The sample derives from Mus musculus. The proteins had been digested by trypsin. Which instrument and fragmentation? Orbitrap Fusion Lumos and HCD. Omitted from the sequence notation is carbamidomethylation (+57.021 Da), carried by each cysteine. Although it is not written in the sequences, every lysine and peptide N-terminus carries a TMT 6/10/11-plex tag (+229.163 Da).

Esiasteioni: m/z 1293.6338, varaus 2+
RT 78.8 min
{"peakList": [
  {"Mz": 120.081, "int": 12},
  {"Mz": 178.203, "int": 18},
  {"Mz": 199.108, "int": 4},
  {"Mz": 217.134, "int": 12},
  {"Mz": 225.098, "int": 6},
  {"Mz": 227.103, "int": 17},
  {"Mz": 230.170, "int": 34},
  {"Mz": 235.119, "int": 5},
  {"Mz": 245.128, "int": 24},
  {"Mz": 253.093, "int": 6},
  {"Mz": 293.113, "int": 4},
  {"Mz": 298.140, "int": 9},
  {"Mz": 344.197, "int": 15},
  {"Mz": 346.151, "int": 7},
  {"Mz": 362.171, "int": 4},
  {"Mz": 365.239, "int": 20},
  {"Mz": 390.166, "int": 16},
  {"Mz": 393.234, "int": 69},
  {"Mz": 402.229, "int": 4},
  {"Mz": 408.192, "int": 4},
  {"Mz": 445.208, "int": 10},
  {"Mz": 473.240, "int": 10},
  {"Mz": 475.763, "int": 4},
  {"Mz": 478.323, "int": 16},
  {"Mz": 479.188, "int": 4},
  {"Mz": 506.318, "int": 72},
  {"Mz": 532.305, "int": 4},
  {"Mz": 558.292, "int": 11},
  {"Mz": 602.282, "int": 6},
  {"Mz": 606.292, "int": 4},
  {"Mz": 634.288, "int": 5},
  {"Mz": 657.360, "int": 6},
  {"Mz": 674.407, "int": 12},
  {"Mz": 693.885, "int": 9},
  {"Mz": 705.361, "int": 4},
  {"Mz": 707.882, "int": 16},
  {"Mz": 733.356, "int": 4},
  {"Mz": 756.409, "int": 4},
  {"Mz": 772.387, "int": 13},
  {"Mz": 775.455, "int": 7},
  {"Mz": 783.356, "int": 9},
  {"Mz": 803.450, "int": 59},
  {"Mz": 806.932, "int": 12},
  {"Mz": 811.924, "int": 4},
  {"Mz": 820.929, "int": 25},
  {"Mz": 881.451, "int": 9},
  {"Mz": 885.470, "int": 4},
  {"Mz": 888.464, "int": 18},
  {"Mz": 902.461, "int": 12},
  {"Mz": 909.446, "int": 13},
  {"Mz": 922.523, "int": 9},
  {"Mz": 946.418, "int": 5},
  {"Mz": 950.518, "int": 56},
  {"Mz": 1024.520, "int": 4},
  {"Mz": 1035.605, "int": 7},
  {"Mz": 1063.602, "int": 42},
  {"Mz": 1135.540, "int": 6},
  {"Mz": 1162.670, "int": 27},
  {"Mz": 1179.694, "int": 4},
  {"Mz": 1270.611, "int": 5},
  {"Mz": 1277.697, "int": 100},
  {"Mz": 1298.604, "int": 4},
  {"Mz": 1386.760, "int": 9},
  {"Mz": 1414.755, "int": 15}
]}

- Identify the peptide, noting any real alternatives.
  YLPAEFLVDHPEYPFVEEY
Confidence: 0.99

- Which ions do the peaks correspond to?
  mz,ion
120.081,F immonium
199.108,int PE-CO
217.134,int PF-CO
225.098,int DH-CO
227.103,int PE
230.170,cleaved tag
235.119,int HP
245.128,int PF
253.093,int DH
293.113,y2-H2O+
298.140,int PAE
344.197,int PFV
365.239,a1+
390.166,int PEY
393.234,b1+
408.192,int YPF
445.208,int PAEF
473.240,int PFVE
478.323,a2+
479.188,int DHPE
506.318,b2+
558.292,int PAEFL
602.282,int PFVEE
634.288,int PEYPF
657.360,int PAEFLV
674.407,b4+
707.882,b10++
733.356,int PEYPFV
756.409,b11++
775.455,a5+
783.356,y6+
803.450,b5+
811.924,b12-H2O++
820.929,b12++
902.461,b13++
922.523,a6+
946.418,y7+
950.518,b6+
1024.520,b15++
1035.605,a7+
1063.602,b7+
1162.670,b8+
1277.697,b9+
1386.760,a10+
1414.755,b10+

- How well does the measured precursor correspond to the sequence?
  Against the calculated m/z of 1293.6357, the error is -1.5 ppm.

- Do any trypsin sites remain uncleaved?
  No missed cleavages.